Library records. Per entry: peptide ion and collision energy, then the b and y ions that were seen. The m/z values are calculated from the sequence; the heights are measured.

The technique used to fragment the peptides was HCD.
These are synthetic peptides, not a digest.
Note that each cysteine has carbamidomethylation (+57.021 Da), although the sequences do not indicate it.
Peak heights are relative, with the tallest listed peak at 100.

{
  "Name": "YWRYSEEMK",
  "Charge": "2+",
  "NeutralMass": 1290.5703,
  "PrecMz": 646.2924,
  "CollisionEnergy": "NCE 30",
  "mz": [147.113,278.153,350.150,407.196,443.198,506.251,507.719,536.238,564.761,756.346,786.334,885.389,942.435,1014.432,1128.514,1145.472],
  "ab": [41,50,2,6,4,7,9,2,2,4,7,25,6,100,2,39],
  "annotation": ["y1","y2","b2","y3","b6^2","b3","b7^2","y4","y8^2","b5","y6","b6","y7","b7","y8","b8"]
}

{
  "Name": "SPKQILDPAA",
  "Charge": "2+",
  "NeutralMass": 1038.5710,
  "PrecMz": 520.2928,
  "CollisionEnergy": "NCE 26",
  "mz": [161.092,185.092,258.145,313.187,373.172,391.724,440.250,441.246,475.769,476.777,486.256,554.330,667.414,782.441,855.493,879.493,950.531],
  "ab": [4,4,72,3,17,19,38,5,19,1,1,13,25,100,2,1,2],
  "annotation": ["y2","b2","y3","b3","y4","b7^2","b8^2","b4","b9^2","y9^2","y5","b5","b6","b7","y8","b8","b9"]
}

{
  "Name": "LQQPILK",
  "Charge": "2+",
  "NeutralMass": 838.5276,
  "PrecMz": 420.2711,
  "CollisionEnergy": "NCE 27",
  "mz": [147.113,242.150,260.197,363.729,370.208,373.281,467.261,470.334,598.392,693.429,726.451],
  "ab": [31,100,34,15,18,9,4,94,73,4,48],
  "annotation": ["y1","b2","y2","y6^2","b3","y3","b4","y4","y5","b6","y6"]
}

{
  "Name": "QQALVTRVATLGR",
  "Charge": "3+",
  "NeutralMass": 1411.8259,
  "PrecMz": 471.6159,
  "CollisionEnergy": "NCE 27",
  "mz": [175.119,232.140,257.124,345.224,386.743,437.267,446.272,486.801,517.309,543.343,578.862,616.378,642.891],
  "ab": [3,1,4,2,4,49,8,90,6,43,100,3,9],
  "annotation": ["y1","y2","b2","y3","y7^2","y8^2","y4","y9^2","y5","y10^2","y11^2","y6","y12^2"]
}

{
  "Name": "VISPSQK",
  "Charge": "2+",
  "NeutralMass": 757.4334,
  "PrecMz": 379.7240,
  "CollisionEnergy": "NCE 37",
  "mz": [147.113,213.160,230.132,275.171,300.192,362.203,459.256,546.288,659.372],
  "ab": [58,42,11,45,2,82,100,97,11],
  "annotation": ["y1","b2","y4^2","y2","b3","y3","y4","y5","y6"]
}

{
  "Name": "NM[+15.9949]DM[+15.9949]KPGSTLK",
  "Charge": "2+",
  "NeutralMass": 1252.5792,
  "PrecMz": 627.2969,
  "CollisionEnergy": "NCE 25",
  "mz": [147.113,260.197,262.086,361.245,377.113,439.244,448.277,496.758,497.702,505.298,524.148,554.244,570.275,602.351,652.243,730.446,806.317,877.481,893.349,992.508,994.397,1107.481],
  "ab": [36,17,39,6,32,10,2,11,7,5,22,7,39,100,21,15,2,31,2,45,5,16],
  "annotation": ["y1","y2","b2","y3","b3","y8^2","y4","y9^2","b9^2","y5","b4","b10^2","y10^2","y6","b5","y7","b7","y8","b8","y9","b9","b10"]
}

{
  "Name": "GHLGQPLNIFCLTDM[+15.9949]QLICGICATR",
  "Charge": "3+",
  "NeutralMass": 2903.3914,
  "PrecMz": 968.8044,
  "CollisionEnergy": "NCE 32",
  "mz": [175.119,195.088,276.167,308.172,347.204,365.193,465.761,493.252,507.234,620.318,677.340,703.389,817.432,834.399,837.371,914.415,930.516,950.455,977.979,1063.539,1077.584,1143.047,1191.597,1237.615,1350.699,1451.746,1453.660,1554.707],
  "ab": [15,12,6,9,11,4,4,27,36,4,42,5,17,6,100,5,25,70,4,39,13,4,13,12,9,6,7,9],
  "annotation": ["y1","b2","y2","b3","y3","b4","b9^2","b5","y4","y5","y6","b7","b8","y14^2","y7","y15^2","b9","y8","b17^2","y9","b10","b20^2","y10","b11","b12","b13","y12","y13"]
}

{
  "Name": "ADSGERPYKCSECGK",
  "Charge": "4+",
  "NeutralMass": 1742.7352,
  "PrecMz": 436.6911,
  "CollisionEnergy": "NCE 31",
  "mz": [147.113,187.071,204.134,274.103,364.165,370.639,428.866,434.686,471.880,490.887,493.208,516.218,519.898,558.240,564.744,580.240,642.795,707.316,735.827,740.270,779.343,868.365,1031.428,1128.481],
  "ab": [6,26,9,2,22,12,2,6,2,16,9,2,100,46,6,38,8,12,50,46,8,5,1,2],
  "annotation": ["y1","b2","y2","b3","y3","y6^2","y10^3","y7^2","y11^3","y12^3","y4","y8^2","y13^3","y14^3","y9^2","y5","y10^2","y11^2","y12^2","y6","y13^2","y7","y8","y9"]
}

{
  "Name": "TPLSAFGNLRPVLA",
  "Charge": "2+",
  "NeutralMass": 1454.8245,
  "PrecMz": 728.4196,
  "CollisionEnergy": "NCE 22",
  "mz": [199.108,203.139,312.192,399.260,470.261,529.293,555.361,617.329,627.354,629.369,668.445,674.351,677.896,683.896,782.488,788.394,839.510,901.478,986.578,1057.579,1144.647,1253.700,1257.731],
  "ab": [13,13,34,44,35,8,28,28,42,22,10,8,38,100,9,8,68,16,62,85,44,7,16],
  "annotation": ["b2","y2","b3","y4","b5","b10^2","y5","b6","b12^2","y12^2","y6","b7","y13^2","b13^2","y7","b8","y8","b9","y9","b10","y11","b12","y12"]
}

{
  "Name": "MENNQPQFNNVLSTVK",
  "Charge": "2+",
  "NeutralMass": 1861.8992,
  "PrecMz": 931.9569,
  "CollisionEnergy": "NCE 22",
  "mz": [147.113,246.181,347.229,375.133,434.261,489.176,547.345,617.235,623.843,646.413,687.872,760.456,801.915,842.346,874.499,989.415,1021.568,1149.626,1246.679,1316.569,1374.738,1429.653,1488.781],
  "ab": [1,1,4,3,11,6,5,42,3,1,1,1,9,3,8,1,6,3,100,4,4,4,3],
  "annotation": ["y1","y2","y3","b3","y4","b4","y5","b5","y11^2","y6","y12^2","y7","y14^2","b7","y8","b8","y9","y10","y11","b11","y12","b12","y13"]
}

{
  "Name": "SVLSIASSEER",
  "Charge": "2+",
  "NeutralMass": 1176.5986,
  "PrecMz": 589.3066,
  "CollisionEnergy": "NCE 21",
  "mz": [175.119,187.108,300.192,304.162,387.224,396.198,433.204,439.714,496.256,500.308,520.236,545.791,571.345,607.268,658.377,678.305,791.389,878.421,991.505],
  "ab": [2,48,30,4,20,4,5,2,57,10,15,1,10,49,2,100,26,52,32],
  "annotation": ["y1","b2","b3","y2","b4","y7^2","y3","y8^2","y9^2","b5","y4","y10^2","b6","y5","b7","y6","y7","y8","y9"]
}

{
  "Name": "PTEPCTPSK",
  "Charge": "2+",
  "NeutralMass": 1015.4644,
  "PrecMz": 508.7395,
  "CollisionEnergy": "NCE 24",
  "mz": [147.113,199.108,328.150,331.198,345.168,432.245,460.213,592.276,686.281,689.329,818.371,870.366,919.419],
  "ab": [3,37,35,14,4,4,2,2,6,100,61,2,47],
  "annotation": ["y1","b2","b3","y3","y6^2","y4","y8^2","y5","b6","y6","y7","b8","y8"]
}